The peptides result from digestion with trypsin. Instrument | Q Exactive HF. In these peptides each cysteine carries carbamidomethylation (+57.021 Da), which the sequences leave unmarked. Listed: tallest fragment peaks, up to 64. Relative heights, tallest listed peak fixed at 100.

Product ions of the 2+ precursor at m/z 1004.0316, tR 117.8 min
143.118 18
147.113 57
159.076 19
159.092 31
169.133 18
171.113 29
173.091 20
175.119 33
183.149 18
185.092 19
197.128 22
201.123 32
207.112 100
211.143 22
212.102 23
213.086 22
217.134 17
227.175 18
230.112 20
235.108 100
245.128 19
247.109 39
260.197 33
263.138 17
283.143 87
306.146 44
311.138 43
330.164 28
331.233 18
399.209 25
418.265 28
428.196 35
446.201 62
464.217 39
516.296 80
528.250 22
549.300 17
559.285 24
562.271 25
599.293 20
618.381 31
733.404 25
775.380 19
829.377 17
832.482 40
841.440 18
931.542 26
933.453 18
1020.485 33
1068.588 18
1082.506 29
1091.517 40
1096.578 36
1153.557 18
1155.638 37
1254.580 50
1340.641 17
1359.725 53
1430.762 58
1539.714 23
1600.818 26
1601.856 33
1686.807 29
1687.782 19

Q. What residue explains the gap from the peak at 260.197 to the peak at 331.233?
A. Difference 71.036, in line with alanine (A) (residue mass 71.037).

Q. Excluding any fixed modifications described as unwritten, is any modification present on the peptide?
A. Modifications to report: none.

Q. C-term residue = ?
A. The residue is lysine (K).

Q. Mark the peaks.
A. 147.113 y1, 260.197 y2, 331.233 y3, 418.265 y4, 618.381 y6, 733.404 y7, 832.482 y8, 931.542 y9, 1155.638 y11, 1359.725 y13, 1430.762 y14, 235.108 b2, 306.146 b3, 464.217 b5, 446.201 b5-H2O, 559.285 b6-H2O, 207.112 a2, 212.102 int. ATG-H2O, 230.112 int. ATG

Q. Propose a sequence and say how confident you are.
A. SFATGIAGFSHVVDSLSAIK
Certainty: confident, 99%
Other contenders: n/a
Looks chimeric with: YFLGGSSADLTNVFGDIYASGTNVYHSR (3+, m/z 1004.48): 175.119 y1, 311.138 b2, 399.209 y3, 562.271 y4, 775.380 y6, 933.453 y8, 1020.485 y9, 1091.517 y10, 1254.580 y11, 1539.714 y14